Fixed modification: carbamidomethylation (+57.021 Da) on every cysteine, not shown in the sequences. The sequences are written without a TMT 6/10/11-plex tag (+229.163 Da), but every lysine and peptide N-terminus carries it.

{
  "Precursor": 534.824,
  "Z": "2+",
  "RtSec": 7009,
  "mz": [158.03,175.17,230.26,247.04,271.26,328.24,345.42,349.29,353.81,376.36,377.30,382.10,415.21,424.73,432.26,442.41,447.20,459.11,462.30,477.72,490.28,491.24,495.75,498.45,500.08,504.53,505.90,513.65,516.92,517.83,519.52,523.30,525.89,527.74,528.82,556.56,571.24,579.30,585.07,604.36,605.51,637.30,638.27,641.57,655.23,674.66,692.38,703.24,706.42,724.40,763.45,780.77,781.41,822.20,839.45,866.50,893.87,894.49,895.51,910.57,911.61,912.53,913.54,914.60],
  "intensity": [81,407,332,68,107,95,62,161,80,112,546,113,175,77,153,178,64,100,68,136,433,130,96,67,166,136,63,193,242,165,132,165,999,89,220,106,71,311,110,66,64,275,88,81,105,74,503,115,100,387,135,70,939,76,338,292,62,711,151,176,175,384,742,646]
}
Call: FLFSGLR
How sure: confident
Mods: only the fixed ones
Backbone bonds with an ion: 6 of 6
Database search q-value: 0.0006
Protein: Exosome complex component RRP41 (PAPYR_5408, A0ABQ8UI16)
Residues: 5-11
Stretches of unproven order: none
Identified fragments: 158.03 (y1-NH3+), 175.17 (y1+), 349.29 (a1+), 377.30 (b1+), 415.21 (y4-NH3+), 432.26 (y4+), 462.30 (a2+), 490.28 (b2+), 491.24 (b2+ 13C), 525.89 (p-H2O++), 579.30 (y5+), 637.30 (b3+), 638.27 (b3+ 13C), 692.38 (y6+), 706.42 (b4-H2O+), 724.40 (b4+), 763.45 (b5-H2O+), 781.41 (b5+), 866.50 (a6+), 894.49 (b6+), 895.51 (b6+ 13C)

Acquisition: Sampled organism(s): Paratrimastix pyriformis. Experimental condition: material: cells; tmt channels: differential centrifugation subcellular fractions (LOPIT). Enzymatic digestion was performed using trypsin. Mass spectrometer: Orbitrap Fusion. Fragmentation method: CID. Low-resolution MS/MS; allow 0.5 m/z on fragment masses.